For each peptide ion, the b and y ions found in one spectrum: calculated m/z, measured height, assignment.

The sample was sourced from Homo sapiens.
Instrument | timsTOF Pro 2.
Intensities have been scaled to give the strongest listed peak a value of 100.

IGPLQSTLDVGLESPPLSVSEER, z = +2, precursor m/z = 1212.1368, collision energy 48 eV
<pre>
433.204, 58 = y3
509.308, 15 = b5
520.236, 100 = y4
697.388, 76 = b7
706.337, 45 = y6
810.472, 85 = b8
819.421, 12 = y7
925.499, 32 = b9
1013.526, 54 = y9
1024.567, 48 = b10
1100.558, 25 = y10
1194.673, 45 = b12
1229.601, 25 = y11
1323.715, 13 = b13
1399.706, 27 = y13
1613.802, 25 = y15
</pre>

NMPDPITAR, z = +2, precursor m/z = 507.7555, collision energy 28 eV
<pre>
347.204, 26 = y3
460.288, 11 = y4
557.341, 100 = y5
672.367, 4 = y6
769.355, 4 = b7
769.420, 34 = y7
</pre>

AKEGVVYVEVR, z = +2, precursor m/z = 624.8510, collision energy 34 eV
<pre>
502.298, 58 = y4
584.340, 83 = b6
665.362, 57 = y5
747.404, 96 = b7
764.430, 23 = y6
920.520, 77 = y8
1049.563, 100 = y9
</pre>

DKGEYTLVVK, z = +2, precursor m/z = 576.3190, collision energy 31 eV
<pre>
244.129, 18 = b2
246.181, 46 = y2
301.151, 11 = b3
345.250, 56 = y3
430.193, 48 = b4
458.334, 26 = y4
559.381, 14 = y5
593.257, 22 = b5
694.304, 51 = b6
722.445, 48 = y6
807.388, 29 = b7
851.487, 32 = y7
906.457, 23 = b8
908.509, 100 = y8
1005.525, 16 = b9
</pre>